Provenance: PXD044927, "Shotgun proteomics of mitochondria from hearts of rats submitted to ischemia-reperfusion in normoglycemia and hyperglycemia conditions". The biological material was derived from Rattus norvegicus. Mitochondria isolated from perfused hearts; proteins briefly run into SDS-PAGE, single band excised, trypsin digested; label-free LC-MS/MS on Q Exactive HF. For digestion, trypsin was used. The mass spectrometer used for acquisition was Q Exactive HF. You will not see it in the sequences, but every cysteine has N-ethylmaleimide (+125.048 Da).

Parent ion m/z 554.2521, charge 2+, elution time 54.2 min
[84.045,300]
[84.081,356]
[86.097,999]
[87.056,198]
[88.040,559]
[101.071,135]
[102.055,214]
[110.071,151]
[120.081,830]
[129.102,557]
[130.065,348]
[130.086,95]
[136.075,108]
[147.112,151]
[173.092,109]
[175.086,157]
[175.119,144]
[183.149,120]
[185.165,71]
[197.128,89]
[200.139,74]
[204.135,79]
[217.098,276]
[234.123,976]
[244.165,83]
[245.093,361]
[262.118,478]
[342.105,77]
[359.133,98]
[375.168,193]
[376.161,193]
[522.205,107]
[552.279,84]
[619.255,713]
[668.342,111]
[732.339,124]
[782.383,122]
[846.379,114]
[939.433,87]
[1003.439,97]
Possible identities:
1. NFNLPM[+15.9949]CK (0.99)
Chemical formula: C48H74N12O14S2
Monoisotopic mass: 1106.4889 Da
Precursor mass error: +0.7 ppm
Matched intensity: 67%
Bond coverage: 6 of 7
Protein: Succinyl-CoA:3-ketoacid coenzyme A transferase 1, mitochondrial (Oxct1, B2GV06)
Protein positions: 229-236
Species: Rattus norvegicus
Neutral mass: 1106.490 Da
Order not shown by the fragments: N1-F2
Identified fragments: 86.097 immonium L/I, 234.123 a2, 120.081 immonium F, 619.255 y4, 129.102 y1-H2O, 262.118 b2, 245.093 b2-NH3, 84.081 immonium K-NH3, 87.056 a1, 375.168 y2, 376.161 b3, 147.112 y1, 732.339 y5, 782.383 y6-CH4SO, 846.379 y6, 668.342 y5-CH4SO, 522.205 y3, 359.133 b3-NH3, 130.086 y1-NH3